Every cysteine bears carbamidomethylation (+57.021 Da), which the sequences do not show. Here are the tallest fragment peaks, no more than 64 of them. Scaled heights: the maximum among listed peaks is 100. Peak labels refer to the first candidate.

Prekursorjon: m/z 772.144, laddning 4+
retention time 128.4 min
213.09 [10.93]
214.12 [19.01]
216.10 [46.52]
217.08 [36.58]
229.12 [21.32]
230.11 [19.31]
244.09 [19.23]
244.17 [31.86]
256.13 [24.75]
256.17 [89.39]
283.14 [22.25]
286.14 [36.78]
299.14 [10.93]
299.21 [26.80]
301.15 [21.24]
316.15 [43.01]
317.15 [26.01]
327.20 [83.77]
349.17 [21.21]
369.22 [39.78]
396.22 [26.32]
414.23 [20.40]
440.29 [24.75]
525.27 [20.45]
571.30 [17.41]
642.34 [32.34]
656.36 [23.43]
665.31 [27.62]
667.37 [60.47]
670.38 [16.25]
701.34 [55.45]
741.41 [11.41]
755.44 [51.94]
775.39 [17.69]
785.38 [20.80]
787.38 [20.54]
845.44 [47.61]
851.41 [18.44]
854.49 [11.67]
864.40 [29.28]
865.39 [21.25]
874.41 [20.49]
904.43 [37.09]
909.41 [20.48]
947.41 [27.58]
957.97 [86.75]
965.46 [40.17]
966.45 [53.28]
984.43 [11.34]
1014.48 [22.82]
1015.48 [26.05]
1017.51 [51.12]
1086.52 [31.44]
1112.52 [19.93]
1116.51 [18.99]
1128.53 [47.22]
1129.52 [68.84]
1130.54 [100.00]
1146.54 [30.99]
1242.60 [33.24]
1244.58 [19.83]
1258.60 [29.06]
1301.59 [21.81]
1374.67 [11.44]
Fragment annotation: 1130.54: y10, 256.17: b3, 957.97: y19(2+), 327.20: b4, 755.44: b8, 316.15: int SEV, 1258.60: y12, 665.31: y6, 299.21: a4, 1015.48: y9-H2O, 317.15: int SQT, 256.13: int PAS, 440.29: b5, 656.36: b7, 283.14: int TQA-H2O, 865.39: y17-NH3(2+), 301.15: int TQA, 349.17: y3, 414.23: int VVSQ, 1112.52: y10-H2O, 230.11: y4-H2O(2+), 214.12: int AAA, 854.49: b9, 299.14: int SQT-H2O
Sequence: LAAAISEVVSQTPASTTQAGAPPRDTSQSDK with an M+1 precursor
Estimated probability: 90%
Modifications: none | Formula: C128H214N38O50 | Matched intensity: 41% | Bond coverage: 11 of 30 | From protein: Calpastatin (CAST, P20810) | Location: 535-565 | Taxon: Homo sapiens | Residues whose order the peaks leave open: L1-A3, S6-E7, S10-T12, P13-A19, G20-A21, P22-D25, T26-Q28, S29-K31

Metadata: Sample organism: Homo sapiens. Experimental condition: material: cell line; strain: HEYA8. enzyme=trypsin. Fragmentation | HCD.